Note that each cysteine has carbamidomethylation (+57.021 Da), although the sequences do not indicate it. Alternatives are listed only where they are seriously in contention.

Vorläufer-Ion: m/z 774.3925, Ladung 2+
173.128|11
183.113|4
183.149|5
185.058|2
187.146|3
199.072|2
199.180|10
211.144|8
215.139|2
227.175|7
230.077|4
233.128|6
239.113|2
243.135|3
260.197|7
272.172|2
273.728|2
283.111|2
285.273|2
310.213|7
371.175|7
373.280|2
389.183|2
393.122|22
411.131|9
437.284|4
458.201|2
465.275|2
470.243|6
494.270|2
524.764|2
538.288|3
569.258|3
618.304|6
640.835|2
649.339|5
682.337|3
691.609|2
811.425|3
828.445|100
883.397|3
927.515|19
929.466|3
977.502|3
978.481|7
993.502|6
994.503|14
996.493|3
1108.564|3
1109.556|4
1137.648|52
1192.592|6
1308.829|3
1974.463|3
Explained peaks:
* 260.197 = y2 +LK
* 618.304 = y5 +END
* 828.445 = y7 +PL
* 927.515 = y8 +V
* 1137.648 = y10 +PL
* 649.339 = y11^2 +C
* 411.131 = b3 +YSC
* 811.425 = y7-NH3
* 640.835 = y11-NH3^2
* 393.122 = b3-H2O
* 183.149 = int(PL-CO)
* 211.144 = int(PL)
* 215.139 = int(LE-CO)
* 230.077 = int(ND)
* 243.135 = int(LE)
* 310.213 = int(PLV)
* 371.175 = int(CPL)
* 470.243 = int(CPLV)
* 569.258 = int(PLEND)
* 682.337 = int(PLENDL)
Interpretation: YSCPLVPLENDLK
Est. probability: 99%
Theoretical neutral mass: 1546.7701 Da
Precursor mass error: +0.2 ppm
Share of listed intensity explained: 67%
Cleavages seen: 6 of 12
Precursor neutral mass: 1546.770 Da

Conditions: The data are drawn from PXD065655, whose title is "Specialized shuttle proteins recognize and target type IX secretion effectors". Biological source: Flavobacterium johnsoniae. Sample details: strain: CJ1827 (streptomycin-resistant derivative of ATCC 17061); material: cell lysate; medium: Casitone Yeast Extract (CYE); extract: anti-GFP co-immunoprecipitation after DSSO cross-linking. Enzyme used for proteolysis: trypsin. Tandem mass spectra were obtained on Q Exactive Plus. Fragment peaks have been charge-reduced to 1+ wherever their charge could be determined.